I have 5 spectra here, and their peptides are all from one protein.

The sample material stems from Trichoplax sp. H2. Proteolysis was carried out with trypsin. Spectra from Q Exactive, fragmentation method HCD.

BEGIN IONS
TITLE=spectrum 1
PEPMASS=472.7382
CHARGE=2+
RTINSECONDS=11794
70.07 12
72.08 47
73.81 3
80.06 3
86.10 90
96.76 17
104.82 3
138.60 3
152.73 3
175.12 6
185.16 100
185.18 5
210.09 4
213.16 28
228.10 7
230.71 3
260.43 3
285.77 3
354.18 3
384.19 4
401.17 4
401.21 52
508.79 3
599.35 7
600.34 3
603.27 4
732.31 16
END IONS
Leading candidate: LVESDPER
Certainty: 99%
Peak labels: 175.12 = y1, 401.21 = y3, 603.27 = y5, 732.31 = y6, 213.16 = b2, 384.19 = y3-NH3, 185.16 = a2, 70.07 = imm(P), 72.08 = imm(V), 86.10 = imm(L/I)

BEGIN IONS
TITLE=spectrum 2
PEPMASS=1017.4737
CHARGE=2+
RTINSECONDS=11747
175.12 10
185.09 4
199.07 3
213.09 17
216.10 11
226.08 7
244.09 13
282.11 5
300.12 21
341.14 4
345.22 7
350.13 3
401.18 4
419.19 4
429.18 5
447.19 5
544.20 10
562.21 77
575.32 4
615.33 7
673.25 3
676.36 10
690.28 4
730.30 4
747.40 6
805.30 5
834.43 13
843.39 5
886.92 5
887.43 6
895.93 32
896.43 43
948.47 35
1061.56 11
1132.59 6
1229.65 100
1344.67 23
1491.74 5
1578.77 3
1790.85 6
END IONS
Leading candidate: NEPDSFDPAINSATTEAVR
Certainty: 99%
Peak labels: 175.12 = y1, 345.22 = y3, 575.32 = y5, 676.36 = y6, 747.40 = y7, 834.43 = y8, 948.47 = y9, 1061.56 = y10, 1132.59 = y11, 1229.65 = y12, 615.33 = y12(2+), 1344.67 = y13, 1491.74 = y14, 1578.77 = y15, 1790.85 = y17, 895.93 = y17(2+), 244.09 = b2, 341.14 = b3, 690.28 = b6, 805.30 = b7, 886.92 = y17-H2O(2+), 226.08 = b2-H2O, 673.25 = b6-NH3, 216.10 = a2, 185.09 = internal-PD-CO, 213.09 = internal-PD, 282.11 = internal-PDS-H2O, 300.12 = internal-PDS, 350.13 = internal-DSF, 447.19 = internal-PDSF, 562.21 = internal-PDSFD, 887.43 = y17-H2O(2+) isotope, 896.43 = y17(2+) isotope

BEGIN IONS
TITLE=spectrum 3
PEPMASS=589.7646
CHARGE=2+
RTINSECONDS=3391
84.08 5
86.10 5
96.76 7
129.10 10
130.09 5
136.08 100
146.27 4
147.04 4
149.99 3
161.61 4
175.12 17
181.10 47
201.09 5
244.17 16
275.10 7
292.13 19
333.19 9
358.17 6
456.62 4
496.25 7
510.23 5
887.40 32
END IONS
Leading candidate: YQNNYYGTR
Certainty: 99%
Peak labels: 175.12 = y1, 333.19 = y3, 496.25 = y4, 887.40 = y7, 292.13 = b2, 275.10 = b2-NH3, 136.08 = imm(Y)

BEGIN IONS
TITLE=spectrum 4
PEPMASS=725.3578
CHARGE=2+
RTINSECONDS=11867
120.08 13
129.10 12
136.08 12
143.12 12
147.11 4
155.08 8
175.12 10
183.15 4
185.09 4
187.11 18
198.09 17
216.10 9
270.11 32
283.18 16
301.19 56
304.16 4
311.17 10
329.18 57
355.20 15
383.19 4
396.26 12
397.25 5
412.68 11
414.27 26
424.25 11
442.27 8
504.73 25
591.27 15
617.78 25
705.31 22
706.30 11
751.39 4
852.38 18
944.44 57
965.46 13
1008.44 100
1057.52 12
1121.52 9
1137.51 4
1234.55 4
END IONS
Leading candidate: GTGIIPSPM(ox)FEER
Certainty: 99%
Peak labels: 175.12 = y1, 304.16 = y2, 412.68 = y6(2+), 1008.44 = y8, 504.73 = y8(2+), 1121.52 = y9, 216.10 = b3, 329.18 = b4, 442.27 = b5, 944.44 = y8-CH4SO, 198.09 = b3-H2O, 311.17 = b4-H2O, 424.25 = b5-H2O, 301.19 = a4, 414.27 = a5, 120.08 = imm(F)
Probable co-eluting peptide: DVPGDIFNGAC(cam)QR (2+, m/z 724.83): 591.27 = y5, 705.31 = y6, 852.38 = y7, 965.46 = y8, 1137.51 = y10

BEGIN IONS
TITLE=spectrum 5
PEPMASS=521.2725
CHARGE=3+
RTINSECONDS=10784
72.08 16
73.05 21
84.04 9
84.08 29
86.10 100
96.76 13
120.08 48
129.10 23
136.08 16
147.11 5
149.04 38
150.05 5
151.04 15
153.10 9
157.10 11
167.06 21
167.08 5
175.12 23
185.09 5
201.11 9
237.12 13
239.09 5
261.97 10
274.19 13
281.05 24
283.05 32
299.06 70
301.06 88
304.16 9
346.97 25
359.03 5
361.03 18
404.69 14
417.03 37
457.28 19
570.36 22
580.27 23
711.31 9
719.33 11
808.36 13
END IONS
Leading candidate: KGTGIIPSPMFEER
Certainty: 99%
Peak labels: 175.12 = y1, 304.16 = y2, 580.27 = y4, 711.31 = y5, 808.36 = y6, 404.69 = y6(2+), 457.28 = b5, 570.36 = b6, 84.04 = imm(E-H2O), 84.08 = imm(K-NH3), 86.10 = imm(L/I), 120.08 = imm(F)

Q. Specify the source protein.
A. MAGUK p55 subfamily member 2 (TRIADDRAFT_63748, B3RRY4, Trichoplax adhaerens).

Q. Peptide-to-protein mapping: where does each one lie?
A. NEPDSFDPAINSATTEAVR (135-153), KGTGIIPSPMFEER (291-304), GTGIIPSPMFEER (292-304), LVESDPER (383-390), YQNNYYGTR (435-443).

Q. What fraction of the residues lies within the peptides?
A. That is 50 of 557 residues, so 9%.